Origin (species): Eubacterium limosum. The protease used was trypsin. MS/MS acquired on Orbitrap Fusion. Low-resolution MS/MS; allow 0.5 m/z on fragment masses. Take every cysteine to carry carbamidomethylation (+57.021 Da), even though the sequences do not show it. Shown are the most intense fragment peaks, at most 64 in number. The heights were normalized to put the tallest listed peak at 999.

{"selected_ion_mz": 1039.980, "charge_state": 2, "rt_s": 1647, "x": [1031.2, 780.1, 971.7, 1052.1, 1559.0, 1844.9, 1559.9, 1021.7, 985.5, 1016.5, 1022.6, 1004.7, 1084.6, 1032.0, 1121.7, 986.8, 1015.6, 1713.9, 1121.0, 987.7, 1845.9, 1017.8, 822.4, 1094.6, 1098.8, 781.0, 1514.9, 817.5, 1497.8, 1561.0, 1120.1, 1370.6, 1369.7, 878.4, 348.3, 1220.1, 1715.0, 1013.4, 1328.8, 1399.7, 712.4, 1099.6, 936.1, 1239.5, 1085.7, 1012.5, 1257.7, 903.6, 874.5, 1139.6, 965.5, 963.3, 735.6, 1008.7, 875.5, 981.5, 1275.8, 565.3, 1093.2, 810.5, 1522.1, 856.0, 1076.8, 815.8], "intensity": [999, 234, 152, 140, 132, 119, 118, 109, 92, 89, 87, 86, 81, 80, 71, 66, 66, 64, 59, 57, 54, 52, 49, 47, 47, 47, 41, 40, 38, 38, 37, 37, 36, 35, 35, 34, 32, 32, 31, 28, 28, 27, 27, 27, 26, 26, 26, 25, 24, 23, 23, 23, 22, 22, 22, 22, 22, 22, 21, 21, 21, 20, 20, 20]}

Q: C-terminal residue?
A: Lysine (K).

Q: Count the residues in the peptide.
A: Peptide length = 18 residues.

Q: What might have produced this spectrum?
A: HPMLSNATEIYSGICEEK
P(correct): 99%

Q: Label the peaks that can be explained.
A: 565.3 -> y4 | 822.4 -> y7 | 985.5 -> y8 | 1328.8 -> y11 | 1399.7 -> y12 | 1713.9 -> y15 | 1844.9 -> y16 | 971.7 -> y17++ | 981.5 -> b9 | 1094.6 -> b10 | 1257.7 -> b11 | 1514.9 -> b14 | 348.3 -> b3-H2O | 1497.8 -> b14-NH3 | 1031.2 -> parent-H2O++ | 1715.0 -> y15 M+1 | 1845.9 -> y16 M+1